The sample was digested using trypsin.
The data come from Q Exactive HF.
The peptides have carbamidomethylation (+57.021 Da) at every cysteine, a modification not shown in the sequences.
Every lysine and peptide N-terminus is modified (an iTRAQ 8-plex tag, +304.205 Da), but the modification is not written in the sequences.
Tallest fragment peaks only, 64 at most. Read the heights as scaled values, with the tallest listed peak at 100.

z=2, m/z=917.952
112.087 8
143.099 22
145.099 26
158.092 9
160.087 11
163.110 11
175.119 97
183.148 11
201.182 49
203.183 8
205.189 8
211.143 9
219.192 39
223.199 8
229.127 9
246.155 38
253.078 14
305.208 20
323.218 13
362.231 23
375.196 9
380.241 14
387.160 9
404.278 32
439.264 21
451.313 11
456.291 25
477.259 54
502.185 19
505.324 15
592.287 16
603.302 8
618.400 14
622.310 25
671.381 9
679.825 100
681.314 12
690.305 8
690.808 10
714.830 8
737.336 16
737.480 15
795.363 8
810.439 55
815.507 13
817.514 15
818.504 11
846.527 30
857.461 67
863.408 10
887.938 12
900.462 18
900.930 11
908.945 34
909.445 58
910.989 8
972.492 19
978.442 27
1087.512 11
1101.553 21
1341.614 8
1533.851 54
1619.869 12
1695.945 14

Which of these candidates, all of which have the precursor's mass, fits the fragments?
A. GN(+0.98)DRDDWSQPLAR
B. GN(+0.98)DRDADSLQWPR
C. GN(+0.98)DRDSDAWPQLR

A, sequence GN(+0.98)DRDDWSQPLAR. Matched b and y fragment ions: 16 for A, 10 for B and 10 for C.

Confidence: 0.99
Identified fragments: 679.83 = y11++, 175.12 = y1+, 857.46 = y7+, 909.45 = precursor-NH3++, 477.26 = b2+, 246.16 = y2+, 908.95 = precursor-H2O++, 978.44 = b6+, 456.29 = y4+, 622.31 = y10++, 362.23 = b1+, 439.26 = y4-NH3+, 972.49 = y8+, 502.19 = N(+0.98)DRD internal, 592.29 = b3+, 737.34 = y12++, 183.15 = PL-CO internal, 1087.51 = y9+, 863.41 = b5+, 690.81 = b9++ isotope, 229.13 = y2-NH3+, 387.16 = N(+0.98)DR internal, 211.14 = PL internal, 158.09 = y1-NH3+, 671.38 = y6+, 112.09 = R-NH3 immonium, 1341.61 = y11-NH3+, 690.31 = b9++